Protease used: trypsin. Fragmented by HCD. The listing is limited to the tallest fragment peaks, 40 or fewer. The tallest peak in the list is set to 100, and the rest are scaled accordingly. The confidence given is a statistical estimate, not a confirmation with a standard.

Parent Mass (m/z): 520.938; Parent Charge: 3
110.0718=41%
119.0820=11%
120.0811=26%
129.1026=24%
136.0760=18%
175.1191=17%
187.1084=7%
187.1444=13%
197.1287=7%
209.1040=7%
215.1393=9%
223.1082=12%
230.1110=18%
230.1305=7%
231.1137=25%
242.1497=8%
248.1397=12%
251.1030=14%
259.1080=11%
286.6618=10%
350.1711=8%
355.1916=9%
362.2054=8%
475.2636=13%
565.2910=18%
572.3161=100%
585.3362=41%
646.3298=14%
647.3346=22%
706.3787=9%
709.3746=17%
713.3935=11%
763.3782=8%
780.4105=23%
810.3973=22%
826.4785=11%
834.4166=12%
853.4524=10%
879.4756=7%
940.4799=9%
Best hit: QFGVSYVAHPGGSVR
Certainty: 99%
Alternatives: none
PTMs: none
Chemical formula: C70H105N21O20
Calculated monoisotopic mass: 1559.7845 Da
Share of listed intensity explained: 58%
Cleavages seen: 7 of 14
Matched peaks: y1 (175.1191); y5 (475.2636); y6 (572.3161); y6^2 (286.6618); y7 (709.3746); y7^2 (355.1916); y8 (780.4105); y9 (879.4756); y11^2 (565.2910); b2-NH3 (259.1080); b7-H2O (763.3782); b8-H2O (834.4166); a2 (248.1397); int VS (187.1084); int AH (209.1040); int SY-CO (223.1082); int SY (251.1030); int VSY (350.1711); imm(H) (110.0718); imm(F) (120.0811); imm(Y) (136.0760)